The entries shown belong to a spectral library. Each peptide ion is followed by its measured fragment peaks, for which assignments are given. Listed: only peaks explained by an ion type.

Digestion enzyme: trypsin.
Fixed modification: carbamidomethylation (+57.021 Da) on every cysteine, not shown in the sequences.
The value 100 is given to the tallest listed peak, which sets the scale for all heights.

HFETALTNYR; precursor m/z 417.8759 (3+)
87.056 17 N immonium
110.072 100 H immonium
120.081 27 F immonium
136.076 32 Y immonium
158.093 19 y1-NH3
175.119 34 y1
257.139 6 a2
285.134 27 b2
321.156 7 y2-NH3
338.183 17 y2
396.164 7 b3-H2O
414.181 7 b3
452.227 32 y3
497.215 27 b4-H2O
515.228 16 b4
553.274 75 y4
558.270 8 a5
568.251 20 b5-H2O
586.267 30 b5
648.338 9 y5-H2O
666.353 10 y5
Assignment confidence: 99%

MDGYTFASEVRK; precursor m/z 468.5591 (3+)
102.055 29 E immonium
104.053 36 M immonium
120.081 83 F immonium
129.102 34 y1-H2O
130.086 28 y1-NH3
136.076 100 Y immonium
147.113 41 y1
219.080 8 a2
247.074 13 b2
322.138 10 int(GYT)
336.118 9 int(DGY)
402.281 22 y3
618.357 53 y5
689.394 65 y6
836.462 34 y7
937.513 18 y8
Assignment confidence: 99%

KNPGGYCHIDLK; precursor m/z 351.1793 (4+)
110.072 17 H immonium
129.102 100 y1-H2O
130.087 26 y1-NH3
133.043 7 C(cam) immonium
136.076 63 Y immonium
147.113 33 y1
184.108 5 int(NP-CO)
212.103 2 int(NP)
223.155 2 int(HI-CO)
225.135 6 b2-H2O
226.119 32 b2-NH3
242.186 7 y2-H2O
243.146 31 b2
243.169 3 y2-NH3
251.150 5 int(HI)
260.197 59 y2
298.097 18 int(CH)
323.172 9 b3-NH3
340.198 8 b3
366.178 14 int(HID)
375.223 8 y3
380.193 4 b4-NH3
381.123 2 int(GYC)
393.202 9 y6 2+
411.180 5 int(CHI)
437.214 5 b5-NH3
454.240 4 b5
488.309 9 y4
503.245 4 y8 2+
518.178 4 int(GYCH)
526.210 16 int(CHID)
531.756 2 y9 2+
625.365 11 y5
785.402 9 y6
Assignment confidence: 99%

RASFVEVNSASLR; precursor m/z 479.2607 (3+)
102.055 17 E immonium
120.081 100 F immonium
175.118 17 y1
201.124 6 int(SL)
202.083 6 int(NS)
288.205 5 y2
375.235 8 y3
434.253 7 a4
446.272 17 y4
462.246 65 b4
533.307 51 y5
561.314 40 b5
629.337 8 y6-H2O
630.320 8 y6-NH3
647.347 69 y6
662.365 8 a6
690.358 91 b6
729.385 6 y7-NH3
746.411 9 y7
789.423 5 b7
Assignment confidence: 99%

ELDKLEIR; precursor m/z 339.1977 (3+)
84.045 31 E-H2O immonium
84.081 52 K-NH3 immonium
86.097 100 L/I immonium
88.040 6 D immonium
102.056 13 a1
158.093 7 y1-NH3
175.119 42 y1
215.139 9 a2
225.124 3 b2-H2O
235.120 3 b4-NH3 2+
244.129 15 int(DK)
271.178 2 y2-NH3
288.203 38 y2
321.200 3 y5-NH3 2+
329.717 7 y5 2+
357.216 2 int(LDK)
378.720 3 y6-NH3 2+
387.229 11 y6 2+
399.236 16 y3-H2O
417.246 30 y3
530.330 24 y4
581.330 6 b5-H2O
Assignment confidence: 99%